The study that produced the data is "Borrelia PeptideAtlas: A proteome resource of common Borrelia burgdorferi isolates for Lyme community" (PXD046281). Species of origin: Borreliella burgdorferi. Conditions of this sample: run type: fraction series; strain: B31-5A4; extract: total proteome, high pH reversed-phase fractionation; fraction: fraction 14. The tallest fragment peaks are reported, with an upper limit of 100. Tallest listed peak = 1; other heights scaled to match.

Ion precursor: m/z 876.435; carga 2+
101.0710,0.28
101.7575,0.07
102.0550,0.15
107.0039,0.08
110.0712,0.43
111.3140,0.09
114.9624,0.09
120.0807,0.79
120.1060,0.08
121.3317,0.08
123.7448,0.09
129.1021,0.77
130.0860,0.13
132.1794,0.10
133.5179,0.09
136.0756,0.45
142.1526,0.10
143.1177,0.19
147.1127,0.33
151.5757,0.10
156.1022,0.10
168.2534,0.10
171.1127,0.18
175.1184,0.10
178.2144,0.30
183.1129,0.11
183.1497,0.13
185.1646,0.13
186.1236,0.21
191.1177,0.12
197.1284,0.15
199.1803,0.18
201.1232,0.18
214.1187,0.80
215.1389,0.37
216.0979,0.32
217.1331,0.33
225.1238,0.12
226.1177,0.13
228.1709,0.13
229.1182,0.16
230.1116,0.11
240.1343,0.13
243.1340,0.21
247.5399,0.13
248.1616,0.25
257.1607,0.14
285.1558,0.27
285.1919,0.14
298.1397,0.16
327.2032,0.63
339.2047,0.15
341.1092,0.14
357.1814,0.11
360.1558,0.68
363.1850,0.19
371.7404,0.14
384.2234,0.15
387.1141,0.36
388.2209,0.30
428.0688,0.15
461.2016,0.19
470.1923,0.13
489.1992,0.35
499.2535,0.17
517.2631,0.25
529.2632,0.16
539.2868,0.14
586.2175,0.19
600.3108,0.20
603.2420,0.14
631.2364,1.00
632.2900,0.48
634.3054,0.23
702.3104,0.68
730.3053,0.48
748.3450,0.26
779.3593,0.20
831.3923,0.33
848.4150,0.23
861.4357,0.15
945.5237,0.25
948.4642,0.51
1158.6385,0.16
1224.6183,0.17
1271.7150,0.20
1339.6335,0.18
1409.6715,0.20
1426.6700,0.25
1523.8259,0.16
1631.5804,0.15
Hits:
* (+42.01)-GILSDYLSLNGDVDTK: near certain
Explained intensity: 19%; Neutral mass: 1750.855 Da; Residues the ladder does not order: G1-L3, Y6-L7, G11-V13
Fragment matches: 129.10 is y1-H2O | 130.09 is y1-NH3 | 136.08 is Imm-Y | 147.11 is y1 | 248.16 is y2 | 363.19 is y3 | 634.31 is y6 | 748.35 is y7 | 861.44 is y8 | 948.46 is y9 | 1224.62 is y11 | 1339.63 is y12 | 1409.67 is y13-NH3 | 1426.67 is y13